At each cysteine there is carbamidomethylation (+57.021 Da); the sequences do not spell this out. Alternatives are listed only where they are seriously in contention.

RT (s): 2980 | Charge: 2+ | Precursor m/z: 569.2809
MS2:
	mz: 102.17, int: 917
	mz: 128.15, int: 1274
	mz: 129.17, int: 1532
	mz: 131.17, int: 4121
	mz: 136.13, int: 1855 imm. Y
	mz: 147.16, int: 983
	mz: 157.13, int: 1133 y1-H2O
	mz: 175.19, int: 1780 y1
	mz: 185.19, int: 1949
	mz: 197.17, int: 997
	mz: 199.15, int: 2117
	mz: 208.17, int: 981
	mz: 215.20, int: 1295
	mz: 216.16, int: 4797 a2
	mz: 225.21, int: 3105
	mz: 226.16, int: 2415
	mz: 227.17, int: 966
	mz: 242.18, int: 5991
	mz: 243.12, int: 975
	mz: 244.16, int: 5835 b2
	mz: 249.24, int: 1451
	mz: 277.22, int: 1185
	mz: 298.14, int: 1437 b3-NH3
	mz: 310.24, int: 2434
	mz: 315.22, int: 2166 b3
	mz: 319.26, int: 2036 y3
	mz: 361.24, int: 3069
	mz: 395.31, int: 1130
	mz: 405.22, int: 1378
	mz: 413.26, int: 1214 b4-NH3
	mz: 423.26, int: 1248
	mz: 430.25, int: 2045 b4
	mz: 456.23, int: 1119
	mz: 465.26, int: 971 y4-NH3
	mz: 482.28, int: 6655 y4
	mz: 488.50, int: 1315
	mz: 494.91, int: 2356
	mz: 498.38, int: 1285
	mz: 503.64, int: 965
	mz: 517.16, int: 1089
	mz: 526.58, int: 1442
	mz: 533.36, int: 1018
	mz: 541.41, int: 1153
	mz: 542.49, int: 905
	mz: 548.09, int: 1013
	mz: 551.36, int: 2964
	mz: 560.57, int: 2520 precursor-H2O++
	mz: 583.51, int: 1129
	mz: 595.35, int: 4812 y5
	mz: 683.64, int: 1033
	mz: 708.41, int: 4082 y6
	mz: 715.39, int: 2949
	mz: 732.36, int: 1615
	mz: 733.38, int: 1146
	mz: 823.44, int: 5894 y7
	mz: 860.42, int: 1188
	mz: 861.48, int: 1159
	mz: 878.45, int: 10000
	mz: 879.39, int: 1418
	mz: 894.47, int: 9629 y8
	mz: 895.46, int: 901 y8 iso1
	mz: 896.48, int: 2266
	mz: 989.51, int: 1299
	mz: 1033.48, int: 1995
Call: NEADLIYGSR
Posterior probability: 0.99
Monoisotopic mass: 1136.5462 Da
Error: +0.9 ppm
Share of listed intensity explained: 41%
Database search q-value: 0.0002
Protein's organism: Salmonella phage
Neutral mass: 1136.547 Da
Stretches of unproven order: N1-E2, G8-S9

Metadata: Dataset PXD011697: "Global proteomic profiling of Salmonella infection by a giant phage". Species sampled: Salmonella phage SPN3US. Sample conditions: material: cells; medium: M9CA medium with glucose. The proteins underwent trypsin digestion. The instrument in this experiment was Orbitrap Fusion Lumos. MS2 resolution: low (0.5 m/z tolerance).